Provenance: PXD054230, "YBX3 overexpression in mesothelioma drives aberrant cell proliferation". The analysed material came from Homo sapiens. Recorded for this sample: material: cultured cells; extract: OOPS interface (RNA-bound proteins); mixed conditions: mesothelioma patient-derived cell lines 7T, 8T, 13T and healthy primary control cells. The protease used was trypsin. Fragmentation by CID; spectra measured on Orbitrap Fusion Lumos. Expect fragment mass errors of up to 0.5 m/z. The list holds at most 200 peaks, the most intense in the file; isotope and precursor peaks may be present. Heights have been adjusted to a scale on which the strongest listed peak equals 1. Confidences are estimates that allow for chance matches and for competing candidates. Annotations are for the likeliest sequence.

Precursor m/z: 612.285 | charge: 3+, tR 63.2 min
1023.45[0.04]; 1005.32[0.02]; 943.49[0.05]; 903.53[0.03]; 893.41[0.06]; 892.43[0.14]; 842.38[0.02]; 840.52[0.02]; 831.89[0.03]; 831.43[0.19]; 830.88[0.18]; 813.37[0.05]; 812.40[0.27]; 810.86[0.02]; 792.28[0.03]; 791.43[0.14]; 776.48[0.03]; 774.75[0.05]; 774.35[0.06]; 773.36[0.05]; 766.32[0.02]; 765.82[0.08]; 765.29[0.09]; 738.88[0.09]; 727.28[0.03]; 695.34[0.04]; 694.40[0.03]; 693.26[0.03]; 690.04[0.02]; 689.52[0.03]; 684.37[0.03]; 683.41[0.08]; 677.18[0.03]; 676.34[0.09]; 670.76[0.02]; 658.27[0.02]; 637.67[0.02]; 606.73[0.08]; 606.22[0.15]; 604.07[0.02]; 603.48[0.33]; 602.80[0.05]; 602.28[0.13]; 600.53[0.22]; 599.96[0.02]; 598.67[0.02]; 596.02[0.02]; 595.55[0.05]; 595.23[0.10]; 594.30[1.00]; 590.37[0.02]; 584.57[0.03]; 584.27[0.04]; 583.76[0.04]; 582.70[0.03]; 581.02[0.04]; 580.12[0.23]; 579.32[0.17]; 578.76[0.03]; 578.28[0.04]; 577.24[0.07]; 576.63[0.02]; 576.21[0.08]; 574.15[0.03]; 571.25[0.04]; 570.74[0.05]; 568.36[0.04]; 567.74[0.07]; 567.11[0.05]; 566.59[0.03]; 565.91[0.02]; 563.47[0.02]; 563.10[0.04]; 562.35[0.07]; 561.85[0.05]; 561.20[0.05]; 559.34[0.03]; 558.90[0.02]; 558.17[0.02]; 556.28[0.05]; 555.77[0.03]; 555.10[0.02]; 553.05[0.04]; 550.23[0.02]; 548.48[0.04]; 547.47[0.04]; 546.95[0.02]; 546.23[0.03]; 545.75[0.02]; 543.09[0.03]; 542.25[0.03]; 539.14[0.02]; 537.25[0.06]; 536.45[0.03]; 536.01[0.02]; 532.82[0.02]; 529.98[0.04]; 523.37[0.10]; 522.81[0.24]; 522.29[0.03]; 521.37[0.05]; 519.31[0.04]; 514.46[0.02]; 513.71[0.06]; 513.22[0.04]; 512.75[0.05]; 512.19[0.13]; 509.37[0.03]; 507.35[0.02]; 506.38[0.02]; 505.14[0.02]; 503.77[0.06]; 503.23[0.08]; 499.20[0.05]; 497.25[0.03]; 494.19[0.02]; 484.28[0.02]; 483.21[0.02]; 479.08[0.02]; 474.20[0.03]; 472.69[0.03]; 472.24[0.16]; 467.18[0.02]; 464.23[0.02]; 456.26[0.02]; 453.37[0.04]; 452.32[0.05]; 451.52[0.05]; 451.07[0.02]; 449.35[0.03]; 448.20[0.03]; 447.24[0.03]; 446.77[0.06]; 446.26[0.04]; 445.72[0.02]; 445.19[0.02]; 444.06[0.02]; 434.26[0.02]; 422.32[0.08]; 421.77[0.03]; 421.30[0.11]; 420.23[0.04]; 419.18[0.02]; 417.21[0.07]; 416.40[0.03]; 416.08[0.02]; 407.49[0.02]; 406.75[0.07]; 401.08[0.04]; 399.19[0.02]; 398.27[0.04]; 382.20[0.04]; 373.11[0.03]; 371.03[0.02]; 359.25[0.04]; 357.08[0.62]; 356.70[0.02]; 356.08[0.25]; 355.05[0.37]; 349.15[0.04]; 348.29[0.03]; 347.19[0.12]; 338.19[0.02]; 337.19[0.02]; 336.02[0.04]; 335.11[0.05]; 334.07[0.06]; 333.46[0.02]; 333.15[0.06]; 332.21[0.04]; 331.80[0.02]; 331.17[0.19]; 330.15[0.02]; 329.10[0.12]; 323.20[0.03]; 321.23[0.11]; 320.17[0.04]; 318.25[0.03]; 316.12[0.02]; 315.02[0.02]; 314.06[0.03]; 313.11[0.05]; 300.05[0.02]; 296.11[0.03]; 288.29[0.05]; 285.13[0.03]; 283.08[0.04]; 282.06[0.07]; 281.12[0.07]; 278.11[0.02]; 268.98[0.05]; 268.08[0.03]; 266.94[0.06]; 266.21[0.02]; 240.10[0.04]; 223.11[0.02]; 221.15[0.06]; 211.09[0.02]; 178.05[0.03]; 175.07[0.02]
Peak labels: y1 +R = 175.07, y3 +AI = 359.25, y6 +DDS = 676.34, y7 +D = 791.43, y8 +T = 892.43, y9 +M = 1023.45, y9++ = 512.19, b4 = 683.41, b5 +E = 812.40, b6 +M = 943.49, b7++ +T = 522.81, b8++ +D = 580.12, b11++ +DDS = 738.88, b13++ +AI = 830.88, b12-H2O++ = 765.29, a2 = 421.30, y6 iso1 = 677.18, b4 iso1 = 684.37, y7 iso1 = 792.28, b5 iso1 = 813.37, y8 iso1 = 893.41
Best candidate: [TMTpro]-GSSFEMTDDDSAIR
Confidence in the match: 99%
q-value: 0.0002 | Taxon: Homo sapiens | Precursor neutral mass: 1833.833 Da | Order taken from the database: G1-F4, D9-S11, A12-I13